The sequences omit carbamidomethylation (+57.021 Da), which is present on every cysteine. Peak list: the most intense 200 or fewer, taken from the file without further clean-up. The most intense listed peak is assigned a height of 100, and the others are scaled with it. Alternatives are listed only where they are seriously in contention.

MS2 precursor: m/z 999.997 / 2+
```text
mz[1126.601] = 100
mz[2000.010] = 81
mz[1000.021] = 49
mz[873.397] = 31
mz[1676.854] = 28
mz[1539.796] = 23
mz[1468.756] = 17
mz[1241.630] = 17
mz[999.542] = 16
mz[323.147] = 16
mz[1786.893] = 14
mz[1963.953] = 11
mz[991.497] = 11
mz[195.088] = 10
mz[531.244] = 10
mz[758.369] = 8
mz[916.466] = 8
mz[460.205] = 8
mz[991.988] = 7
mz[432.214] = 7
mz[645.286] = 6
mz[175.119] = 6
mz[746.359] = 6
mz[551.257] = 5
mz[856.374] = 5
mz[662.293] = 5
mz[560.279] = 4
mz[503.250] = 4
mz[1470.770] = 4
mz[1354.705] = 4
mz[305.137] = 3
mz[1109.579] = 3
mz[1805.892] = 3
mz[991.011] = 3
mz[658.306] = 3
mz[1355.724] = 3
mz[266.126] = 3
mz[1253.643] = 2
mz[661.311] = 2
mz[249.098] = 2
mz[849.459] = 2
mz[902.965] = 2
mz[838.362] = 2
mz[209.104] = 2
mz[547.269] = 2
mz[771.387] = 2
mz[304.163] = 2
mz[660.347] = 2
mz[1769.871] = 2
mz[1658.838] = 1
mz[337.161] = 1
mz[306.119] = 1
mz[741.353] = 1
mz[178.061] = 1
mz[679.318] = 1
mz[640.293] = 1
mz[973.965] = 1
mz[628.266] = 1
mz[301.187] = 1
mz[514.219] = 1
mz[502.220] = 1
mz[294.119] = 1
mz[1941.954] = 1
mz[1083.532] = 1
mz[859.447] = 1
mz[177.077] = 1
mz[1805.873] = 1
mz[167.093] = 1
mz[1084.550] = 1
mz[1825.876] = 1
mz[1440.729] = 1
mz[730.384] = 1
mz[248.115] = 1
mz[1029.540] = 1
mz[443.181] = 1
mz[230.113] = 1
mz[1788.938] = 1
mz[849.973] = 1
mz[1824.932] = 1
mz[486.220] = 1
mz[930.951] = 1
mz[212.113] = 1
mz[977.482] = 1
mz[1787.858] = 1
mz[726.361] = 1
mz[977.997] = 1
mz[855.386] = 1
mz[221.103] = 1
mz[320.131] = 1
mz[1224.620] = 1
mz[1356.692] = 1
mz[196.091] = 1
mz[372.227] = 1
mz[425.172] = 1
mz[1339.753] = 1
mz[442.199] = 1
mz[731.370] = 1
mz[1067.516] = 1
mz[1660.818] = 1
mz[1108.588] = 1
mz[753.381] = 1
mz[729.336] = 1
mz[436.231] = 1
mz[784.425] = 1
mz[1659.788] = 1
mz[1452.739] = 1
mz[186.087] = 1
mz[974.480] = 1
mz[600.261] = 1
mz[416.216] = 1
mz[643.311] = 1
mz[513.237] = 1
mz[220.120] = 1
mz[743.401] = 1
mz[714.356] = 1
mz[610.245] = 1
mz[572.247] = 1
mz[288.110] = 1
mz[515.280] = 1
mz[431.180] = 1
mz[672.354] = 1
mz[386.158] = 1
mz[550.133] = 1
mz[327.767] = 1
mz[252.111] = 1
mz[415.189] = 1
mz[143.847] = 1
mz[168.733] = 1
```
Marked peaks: y9 at 1126.601, b8 at 873.397, y14 at 1676.854, y13 at 1539.796, y12 at 1468.756, y10 at 1241.630, b3 at 323.147, y15-H2O at 1786.893, b2 at 195.088, b5 at 531.244, b7 at 758.369, y7 at 916.466, b4 at 460.205, a4 at 432.214, b6 at 645.286, y1 at 175.119, y5 at 746.359, b8-NH3 at 856.374, y4 at 560.279, a5 at 503.250, y11 at 1354.705, b3-H2O at 305.137, y9-NH3 at 1109.579, int. HQ at 266.126, b12 at 1253.643, y15 2+ at 902.965, int. HA at 209.104, y2 at 304.163, y14-H2O at 1658.838, int. QHA at 337.161, b3-NH3 at 306.119, b6-NH3 at 628.266, b5-NH3 at 514.219, y16 at 1941.954, b10 at 1083.532, y6 at 859.447, b2-H2O at 177.077, a2 at 167.093, y8 at 1029.540, b4-NH3 at 443.181, b8-H2O at 855.386, b2 isotope at 196.091, b4-H2O at 442.199, y9-H2O at 1108.588, y5-NH3 at 729.336, int. HANL at 436.231, int. AN at 186.087, b5-H2O at 513.237, int. WQQE at 572.247, y8 2+ at 515.280
Proposed sequence: GHQHANLDPLGLWQQER [0.99]
Modified residues: none
Formula: C87H131N29O26
Theoretical neutral mass: 1997.9820 Da
Share of listed intensity explained: 59%
Bonds covered: 15 of 16
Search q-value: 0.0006
From protein: 2-oxoglutarate dehydrogenase E1 component (sucA, A0ABD0BRS9)
Position in protein: 103-119

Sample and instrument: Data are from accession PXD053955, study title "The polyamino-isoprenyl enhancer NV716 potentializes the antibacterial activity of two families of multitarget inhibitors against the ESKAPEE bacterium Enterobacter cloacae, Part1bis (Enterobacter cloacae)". Species sampled: Enterobacter cloacae. Proteolysis: trypsin. Instrument of acquisition: Q Exactive Plus. Multiply charged fragments may be listed at their singly charged m/z, since the data were charge-deconvoluted.